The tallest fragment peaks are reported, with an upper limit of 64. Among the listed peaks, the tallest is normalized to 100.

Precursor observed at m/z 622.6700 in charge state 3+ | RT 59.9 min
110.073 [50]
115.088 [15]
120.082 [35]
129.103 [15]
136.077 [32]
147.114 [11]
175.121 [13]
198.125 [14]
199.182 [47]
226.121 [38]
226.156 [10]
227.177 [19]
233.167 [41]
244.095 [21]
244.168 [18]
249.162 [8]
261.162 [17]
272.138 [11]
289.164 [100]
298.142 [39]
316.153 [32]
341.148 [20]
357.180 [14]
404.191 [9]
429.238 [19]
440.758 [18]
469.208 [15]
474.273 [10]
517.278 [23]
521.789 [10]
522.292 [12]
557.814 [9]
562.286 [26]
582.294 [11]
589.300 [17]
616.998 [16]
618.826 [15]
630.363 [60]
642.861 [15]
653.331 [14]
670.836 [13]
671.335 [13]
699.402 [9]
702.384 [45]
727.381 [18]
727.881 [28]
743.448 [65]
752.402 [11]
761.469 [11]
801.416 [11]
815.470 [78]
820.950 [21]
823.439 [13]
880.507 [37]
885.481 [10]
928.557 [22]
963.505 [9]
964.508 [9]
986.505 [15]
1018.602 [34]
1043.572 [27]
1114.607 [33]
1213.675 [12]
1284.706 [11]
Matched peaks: 110.07 -> immonium H | 136.08 -> immonium Y | 175.12 -> y1 | 198.13 -> a2 | 199.18 -> int LI-CO | 226.12 -> b2 | 227.18 -> int LI | 244.10 -> int QD | 272.14 -> y2-NH3 | 289.16 -> y2 | 341.15 -> b3 | 357.18 -> int DQL | 404.19 -> y3 | 440.76 -> y7++ | 469.21 -> b4 | 517.28 -> y4 | 522.29 -> y8++ | 557.81 -> y9++ | 562.29 -> b10++ | 582.29 -> b5 | 617.00 -> prec-NH3+++ | 618.83 -> b11++ | 630.36 -> y5 | 642.86 -> y11++ | 653.33 -> b6 | 699.40 -> y12++ | 743.45 -> y6 | 752.40 -> b7 | 820.95 -> y14++ | 823.44 -> b8 | 880.51 -> y7 | 986.51 -> b9 | 1043.57 -> y8 | 1114.61 -> y9 | 1213.68 -> y10 | 1284.71 -> y11
Candidate peptides:
1. PQDQLAVAYHLIIDNR: almost certain, 99%
Mods: none; Molecular formula: C83H132N24O25; Theoretical neutral mass: 1864.9795 Da; Precursor error: +4.6 ppm; Explained intensity: 59%; Bonds covered: 14 of 15; Protein match: 5'-AMP-activated protein kinase catalytic subunit alpha-2 (PRKAA2, P54646); Position in protein: 316-331; Precursor neutral mass: 1864.988 Da; Stretches of unproven order: P1-Q2

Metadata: Derived from Homo sapiens. The method of fragmentation was HCD.